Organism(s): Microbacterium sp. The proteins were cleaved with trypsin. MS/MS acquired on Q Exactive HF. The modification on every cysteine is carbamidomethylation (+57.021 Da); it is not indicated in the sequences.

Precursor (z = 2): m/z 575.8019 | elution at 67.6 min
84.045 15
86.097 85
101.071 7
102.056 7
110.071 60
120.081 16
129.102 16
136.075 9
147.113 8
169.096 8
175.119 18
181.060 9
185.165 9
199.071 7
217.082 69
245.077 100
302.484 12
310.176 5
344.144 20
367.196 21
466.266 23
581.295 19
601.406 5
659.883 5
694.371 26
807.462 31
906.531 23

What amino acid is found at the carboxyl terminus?
Lysine, K.

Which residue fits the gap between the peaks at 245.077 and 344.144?
Gap of 99.067 observed, consistent with residue mass 99.068 for valine (V).

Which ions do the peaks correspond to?
245.077: b(2)+ | 86.097: imm L/I | 217.082: a(2)+ | 807.462: y(7)+ | 694.371: y(6)+ | 906.531: y(8)+ | 466.266: y(4)+ | 367.196: y(3)+ | 344.144: b(3)+ | 581.295: y(5)+ | 129.102: y(1)-H2O+ | 84.045: imm E-H2O | 136.075: imm Y | 147.113: y(1)+ | 102.056: imm E | 310.176: y(2)+

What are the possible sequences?
DEVLLDVGYK (secure)

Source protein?
Small ribosomal subunit protein bS1 (rpsA, A0A147FBD4, Microbacterium testaceum), residues 51 to 60 (not unique: other genes encoding it, 2).

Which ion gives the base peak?
The ion observed at m/z 245.077 is b(2)+. It represents the first 2 residues (DE), charge 1+.